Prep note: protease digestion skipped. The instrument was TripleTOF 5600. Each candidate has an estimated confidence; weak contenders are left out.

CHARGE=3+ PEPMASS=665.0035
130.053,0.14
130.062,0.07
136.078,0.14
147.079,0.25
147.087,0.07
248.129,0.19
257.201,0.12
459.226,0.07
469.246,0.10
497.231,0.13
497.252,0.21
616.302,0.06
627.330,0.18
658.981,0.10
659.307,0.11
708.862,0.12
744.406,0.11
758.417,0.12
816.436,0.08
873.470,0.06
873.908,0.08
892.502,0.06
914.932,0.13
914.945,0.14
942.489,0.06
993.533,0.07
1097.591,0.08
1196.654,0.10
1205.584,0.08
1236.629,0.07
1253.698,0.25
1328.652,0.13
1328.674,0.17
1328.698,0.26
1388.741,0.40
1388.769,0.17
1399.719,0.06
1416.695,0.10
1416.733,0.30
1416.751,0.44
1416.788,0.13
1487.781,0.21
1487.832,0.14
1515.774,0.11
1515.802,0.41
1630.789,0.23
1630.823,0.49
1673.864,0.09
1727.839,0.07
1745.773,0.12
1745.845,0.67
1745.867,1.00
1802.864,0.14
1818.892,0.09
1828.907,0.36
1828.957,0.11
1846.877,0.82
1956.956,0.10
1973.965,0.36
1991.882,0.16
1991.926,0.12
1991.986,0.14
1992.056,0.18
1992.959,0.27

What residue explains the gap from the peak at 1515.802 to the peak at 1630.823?
The residue mass of aspartate (D) is 115.027, which matches the gap of 115.021.

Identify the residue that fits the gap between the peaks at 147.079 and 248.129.
Observed difference: 101.050. Matching residue: threonine (T). Residue mass: 101.048.

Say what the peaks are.
Y immonium at 136.078; y1 at 147.079; b3-H2O 2+ at 147.087; y2 at 248.129; b5 at 497.252; b12 2+ at 627.330; precursor-H2O 3+ at 658.981; b13 2+ at 708.862; b14 2+ at 758.417; b17-H2O 2+ at 914.945; b9-NH3 at 993.533; b10 at 1097.591; b11 at 1196.654; b12-NH3 at 1236.629; b12 at 1253.698; a13 at 1388.741; b13-NH3 at 1399.719; b13 at 1416.733; b14 at 1515.802; b15 at 1630.823; b16-H2O at 1727.839; b16 at 1745.867; b17-H2O at 1828.907; b17 at 1846.877

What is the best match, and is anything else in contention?
PGRGEPRFISVGYVDDTQ (confidence 0.99)

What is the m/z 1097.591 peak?
Ion b10 is the peak at m/z 1097.591: the first 10 residues (PGRGEPRFIS), charge 1+.